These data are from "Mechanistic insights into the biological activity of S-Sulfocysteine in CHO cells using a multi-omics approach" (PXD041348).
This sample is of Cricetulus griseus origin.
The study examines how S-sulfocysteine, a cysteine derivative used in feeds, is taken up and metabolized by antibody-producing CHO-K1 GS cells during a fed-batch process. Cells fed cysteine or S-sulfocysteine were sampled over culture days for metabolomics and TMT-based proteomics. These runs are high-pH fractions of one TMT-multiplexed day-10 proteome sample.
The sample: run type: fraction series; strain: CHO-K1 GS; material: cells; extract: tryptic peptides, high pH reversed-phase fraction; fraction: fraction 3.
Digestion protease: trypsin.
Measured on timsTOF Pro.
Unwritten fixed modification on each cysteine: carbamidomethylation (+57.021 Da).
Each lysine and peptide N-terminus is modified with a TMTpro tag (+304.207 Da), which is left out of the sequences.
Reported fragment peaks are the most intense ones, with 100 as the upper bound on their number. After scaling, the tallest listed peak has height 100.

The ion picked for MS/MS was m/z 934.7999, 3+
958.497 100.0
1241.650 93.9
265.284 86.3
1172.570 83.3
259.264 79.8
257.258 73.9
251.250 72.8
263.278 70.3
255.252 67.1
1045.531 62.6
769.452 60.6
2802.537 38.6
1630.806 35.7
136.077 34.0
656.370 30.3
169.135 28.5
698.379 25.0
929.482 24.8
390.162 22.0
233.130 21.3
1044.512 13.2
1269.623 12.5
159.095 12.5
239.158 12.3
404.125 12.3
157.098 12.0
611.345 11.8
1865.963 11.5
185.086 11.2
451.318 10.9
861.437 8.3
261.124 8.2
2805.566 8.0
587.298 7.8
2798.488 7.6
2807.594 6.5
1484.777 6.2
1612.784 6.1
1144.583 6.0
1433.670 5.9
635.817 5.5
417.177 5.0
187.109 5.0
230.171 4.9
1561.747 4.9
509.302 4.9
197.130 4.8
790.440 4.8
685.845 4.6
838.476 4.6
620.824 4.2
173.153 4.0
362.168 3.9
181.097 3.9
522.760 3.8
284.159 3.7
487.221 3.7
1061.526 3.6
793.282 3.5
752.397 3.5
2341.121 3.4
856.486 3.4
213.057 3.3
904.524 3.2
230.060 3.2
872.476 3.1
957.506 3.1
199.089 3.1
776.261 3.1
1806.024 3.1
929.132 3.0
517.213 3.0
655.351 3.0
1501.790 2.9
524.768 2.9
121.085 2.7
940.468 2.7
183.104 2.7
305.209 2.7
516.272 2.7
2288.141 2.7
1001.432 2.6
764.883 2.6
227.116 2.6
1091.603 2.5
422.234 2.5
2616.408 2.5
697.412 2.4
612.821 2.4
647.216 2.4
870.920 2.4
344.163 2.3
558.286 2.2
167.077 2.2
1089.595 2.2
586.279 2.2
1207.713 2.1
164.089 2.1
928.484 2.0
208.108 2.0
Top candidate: GFFICDQPYEPVSPYSCK 99%
Modifications: only the fixed ones; Theoretical neutral mass: 2801.3690 Da; Precursor mass error: +3.2 ppm; Share of listed intensity explained: 46%; Bond coverage: 16 of 17; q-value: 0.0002; Neutral mass: 2801.378 Da; Order not shown by the fragments: G1-F2
What each peak is:
  451.318 y1
  611.345 y2
  698.379 y3
  861.437 y4
  958.497 y5
  1045.531 y6
  1144.583 y7
  1241.650 y8
  685.845 y9++
  1630.806 y11
  509.302 b2
  656.370 b3
  769.452 b4
  929.482 b5
  1044.512 b6
  1172.570 b7
  1269.623 b8
  612.821 y8-NH3++
  1612.784 y11-H2O
  870.920 y12-H2O++
  187.109 int VS
  261.124 int PY
  284.159 int PVS
  390.162 int PYE
  404.125 int CDQ
  136.077 Y immonium